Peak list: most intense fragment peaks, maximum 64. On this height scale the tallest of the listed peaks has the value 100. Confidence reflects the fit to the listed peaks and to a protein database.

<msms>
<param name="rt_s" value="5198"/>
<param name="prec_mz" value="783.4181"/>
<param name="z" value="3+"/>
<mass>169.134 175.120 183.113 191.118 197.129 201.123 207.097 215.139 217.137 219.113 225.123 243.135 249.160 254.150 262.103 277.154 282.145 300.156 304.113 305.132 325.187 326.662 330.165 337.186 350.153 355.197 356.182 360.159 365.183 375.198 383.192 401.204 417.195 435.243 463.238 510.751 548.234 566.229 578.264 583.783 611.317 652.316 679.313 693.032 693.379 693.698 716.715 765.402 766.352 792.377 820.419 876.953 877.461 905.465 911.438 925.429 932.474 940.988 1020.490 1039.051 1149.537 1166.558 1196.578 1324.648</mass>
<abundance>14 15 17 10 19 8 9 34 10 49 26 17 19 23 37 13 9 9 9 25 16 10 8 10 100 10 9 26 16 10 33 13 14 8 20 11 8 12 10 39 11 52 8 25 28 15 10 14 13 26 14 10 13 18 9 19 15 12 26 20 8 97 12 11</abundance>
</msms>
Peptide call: LSAPVQLSDKIGTIC(cam)LPAHGDR 90%
Explained intensity: 28%
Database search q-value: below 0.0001
Protein: Peptidase S1 domain-containing protein (NEMVEDRAFT_v1g199428, A7RMT5)
Species: Nematostella vectensis
Measured neutral mass: 2347.232 Da
Assigned peaks:
y1	175.12
y6	652.32
y6(2+)	326.66
y7	765.40
y8	925.43
y11	1196.58
y15(2+)	820.42
y16(2+)	876.95
y17(2+)	940.99
y19(2+)	1039.05
y19(3+)	693.03
y20(3+)	716.72
b2	201.12
y9-18	1020.49
y9-18(2+)	510.75
y17-17(2+)	932.47
b2-18	183.11
b3-18	254.15
internal PVQ	325.19
internal SAPV	355.20
y16(2+)+i	877.46

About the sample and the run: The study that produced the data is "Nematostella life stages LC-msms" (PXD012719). The sample comes from Nematostella vectensis. For digestion, trypsin was used. Spectra from Q Exactive, fragmentation method HCD.